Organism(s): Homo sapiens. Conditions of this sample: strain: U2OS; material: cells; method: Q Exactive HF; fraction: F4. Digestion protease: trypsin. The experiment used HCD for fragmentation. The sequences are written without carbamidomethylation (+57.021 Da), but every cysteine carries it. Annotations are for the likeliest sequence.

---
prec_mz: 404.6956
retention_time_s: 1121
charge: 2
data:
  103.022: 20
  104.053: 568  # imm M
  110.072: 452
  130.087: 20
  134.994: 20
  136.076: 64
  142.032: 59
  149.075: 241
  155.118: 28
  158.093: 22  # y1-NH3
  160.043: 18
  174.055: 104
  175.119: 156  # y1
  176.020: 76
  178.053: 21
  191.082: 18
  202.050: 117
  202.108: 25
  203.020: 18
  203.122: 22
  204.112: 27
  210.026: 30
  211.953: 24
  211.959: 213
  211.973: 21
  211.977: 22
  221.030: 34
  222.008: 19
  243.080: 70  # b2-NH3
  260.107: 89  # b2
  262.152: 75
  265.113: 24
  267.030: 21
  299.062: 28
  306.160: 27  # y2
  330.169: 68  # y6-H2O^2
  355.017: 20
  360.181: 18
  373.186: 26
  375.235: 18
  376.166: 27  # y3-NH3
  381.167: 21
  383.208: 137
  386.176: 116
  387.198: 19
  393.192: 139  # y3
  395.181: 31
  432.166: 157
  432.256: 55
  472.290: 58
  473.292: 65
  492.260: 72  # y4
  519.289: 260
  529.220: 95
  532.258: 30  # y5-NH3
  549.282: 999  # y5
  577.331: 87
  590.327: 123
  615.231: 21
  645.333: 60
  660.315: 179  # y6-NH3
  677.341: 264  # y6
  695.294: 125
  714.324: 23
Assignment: MQGVSMR (99%)
PTMs: none
Molecular formula: C31H57N11O10S2
Matched intensity: 44%
Species: Homo sapiens
Precursor neutral mass: 807.377 Da
Stretches of unproven order: none